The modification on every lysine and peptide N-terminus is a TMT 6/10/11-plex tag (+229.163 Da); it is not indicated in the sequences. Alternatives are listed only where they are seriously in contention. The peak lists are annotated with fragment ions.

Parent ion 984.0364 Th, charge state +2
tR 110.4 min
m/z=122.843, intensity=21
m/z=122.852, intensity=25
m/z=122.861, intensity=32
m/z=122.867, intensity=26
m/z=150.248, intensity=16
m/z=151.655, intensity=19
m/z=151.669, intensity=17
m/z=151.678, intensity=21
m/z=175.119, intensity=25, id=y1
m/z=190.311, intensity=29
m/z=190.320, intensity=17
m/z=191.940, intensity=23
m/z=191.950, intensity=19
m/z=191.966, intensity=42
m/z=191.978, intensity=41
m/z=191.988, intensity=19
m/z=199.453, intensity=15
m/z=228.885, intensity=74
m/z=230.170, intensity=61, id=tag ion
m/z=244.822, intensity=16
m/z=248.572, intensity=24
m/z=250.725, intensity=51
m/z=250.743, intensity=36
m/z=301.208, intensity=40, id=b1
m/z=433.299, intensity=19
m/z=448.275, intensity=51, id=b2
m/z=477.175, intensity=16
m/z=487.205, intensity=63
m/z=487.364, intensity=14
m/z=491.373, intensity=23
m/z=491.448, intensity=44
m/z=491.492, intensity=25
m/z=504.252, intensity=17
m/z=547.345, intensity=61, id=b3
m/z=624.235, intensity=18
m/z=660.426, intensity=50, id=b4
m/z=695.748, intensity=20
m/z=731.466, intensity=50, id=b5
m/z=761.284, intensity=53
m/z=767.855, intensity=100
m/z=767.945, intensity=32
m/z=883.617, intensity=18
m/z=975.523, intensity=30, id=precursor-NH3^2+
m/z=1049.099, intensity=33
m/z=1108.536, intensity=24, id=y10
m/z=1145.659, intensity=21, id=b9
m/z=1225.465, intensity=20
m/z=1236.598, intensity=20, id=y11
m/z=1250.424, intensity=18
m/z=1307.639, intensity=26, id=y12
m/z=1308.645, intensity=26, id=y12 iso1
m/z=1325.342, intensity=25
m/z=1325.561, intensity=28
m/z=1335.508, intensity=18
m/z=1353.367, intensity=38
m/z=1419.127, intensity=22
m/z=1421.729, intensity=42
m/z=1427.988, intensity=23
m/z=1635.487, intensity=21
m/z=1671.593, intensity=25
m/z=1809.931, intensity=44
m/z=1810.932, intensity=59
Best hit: AFVIAQQSASTSMLQR - 0.99
Intensity explained: 25%
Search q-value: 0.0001
Observed mass: 1966.058 Da
Order not shown by the fragments: Q7-A9, S10-Q15

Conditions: The material is from Lacticaseibacillus rhamnosus. Proteins were proteolysed with trypsin. Which fragmentation method? HCD.